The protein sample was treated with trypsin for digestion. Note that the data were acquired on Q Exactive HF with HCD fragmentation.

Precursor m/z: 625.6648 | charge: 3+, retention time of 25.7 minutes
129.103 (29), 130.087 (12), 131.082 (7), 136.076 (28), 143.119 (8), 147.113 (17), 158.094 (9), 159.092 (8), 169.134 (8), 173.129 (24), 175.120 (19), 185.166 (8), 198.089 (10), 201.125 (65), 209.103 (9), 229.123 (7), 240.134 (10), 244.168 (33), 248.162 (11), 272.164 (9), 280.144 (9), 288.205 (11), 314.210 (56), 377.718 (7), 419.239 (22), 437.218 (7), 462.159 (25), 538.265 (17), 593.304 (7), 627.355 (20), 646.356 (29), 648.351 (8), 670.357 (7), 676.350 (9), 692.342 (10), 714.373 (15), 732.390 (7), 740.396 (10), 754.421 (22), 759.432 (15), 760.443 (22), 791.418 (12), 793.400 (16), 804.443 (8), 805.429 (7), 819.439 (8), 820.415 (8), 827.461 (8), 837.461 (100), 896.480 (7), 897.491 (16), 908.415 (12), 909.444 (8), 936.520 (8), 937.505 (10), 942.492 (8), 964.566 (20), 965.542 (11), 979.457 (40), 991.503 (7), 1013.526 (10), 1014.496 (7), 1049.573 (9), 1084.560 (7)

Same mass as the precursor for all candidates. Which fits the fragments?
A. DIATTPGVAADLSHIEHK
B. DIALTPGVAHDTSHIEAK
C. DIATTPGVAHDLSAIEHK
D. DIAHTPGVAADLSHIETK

DIAHTPGVAADLSHIETK, choice D. b and y ion matches: 2 for A, 2 for B, 2 for C and 13 for D.

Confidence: 0.99
Ion assignments: 129.103 [y_1-H2O] | 130.087 [y_1-NH3] | 147.113 [y_1] | 201.125 [a_2] | 229.123 [b_2] | 248.162 [y_2] | 272.164 [a_3] | 437.218 [b_4] | 538.265 [b_5] | 627.355 [y_5] | 692.342 [b_7] | 714.373 [y_6] | 791.418 [b_8] | 827.461 [y_7] | 942.492 [y_8] | 1013.526 [y_9] | 1084.560 [y_10]